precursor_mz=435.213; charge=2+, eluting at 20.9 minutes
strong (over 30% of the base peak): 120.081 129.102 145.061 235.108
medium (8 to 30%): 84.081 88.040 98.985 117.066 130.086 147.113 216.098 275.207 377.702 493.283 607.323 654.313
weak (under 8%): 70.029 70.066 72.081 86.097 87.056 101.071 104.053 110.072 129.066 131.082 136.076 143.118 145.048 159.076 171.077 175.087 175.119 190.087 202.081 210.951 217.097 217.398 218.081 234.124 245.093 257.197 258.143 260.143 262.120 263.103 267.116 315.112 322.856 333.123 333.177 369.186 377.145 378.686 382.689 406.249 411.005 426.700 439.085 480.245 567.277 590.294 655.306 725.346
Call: DFNSMKK (confidence 99%)
Elemental formula: C37H60N10O12S
Monoisotopic mass: 868.4113 Da
Intensity explained: 62%
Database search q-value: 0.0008
Protein: Large ribosomal subunit protein uL3 (Rpl3, P27659)
Residues whose order the peaks leave open: none
Peak assignments: 147.113 (y1), 275.207 (y2), 406.249 (y3), 493.283 (y4), 607.323 (y5), 377.702 (y6++), 263.103 (b2), 377.145 (b3), 129.102 (y1-H2O), 130.086 (y1-NH3), 257.197 (y2-H2O), 590.294 (y5-NH3), 369.186 (y6-NH3++), 245.093 (b2-H2O), 88.040 (a1), 235.108 (a2), 426.700 (prec-NH3++), 202.081 (int NS), 234.124 (int FN-CO), 260.143 (int MK), 262.120 (int FN), 315.112 (int NSM-H2O), 333.123 (int NSM), 84.081 (immonium K-NH3), 87.056 (immonium N), 104.053 (immonium M), 120.081 (immonium F)
Probable co-eluting peptide: SGASSFGEK/2 at m/z 435.20, with 145.061 (b2), 216.098 (b3), 333.177 (y3), 480.245 (y4), 567.277 (y5), 654.313 (y6), 725.346 (y7)

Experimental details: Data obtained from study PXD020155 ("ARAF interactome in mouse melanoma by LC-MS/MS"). Sample species: Mus musculus. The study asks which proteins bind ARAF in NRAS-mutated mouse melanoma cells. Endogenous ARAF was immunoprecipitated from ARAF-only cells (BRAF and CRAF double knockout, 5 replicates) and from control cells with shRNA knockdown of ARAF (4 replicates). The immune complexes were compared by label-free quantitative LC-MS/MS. Experimental condition: strain: NRAS-mutated mouse melanoma cells; material: cultured melanoma cells; medium: HAM F-12 with 10% fetal bovine serum; extract: anti-ARAF immunoprecipitation, on-bead tryptic digest. Protease for the digest: trypsin. Fragmentation: HCD; instrument: Q Exactive HF-X.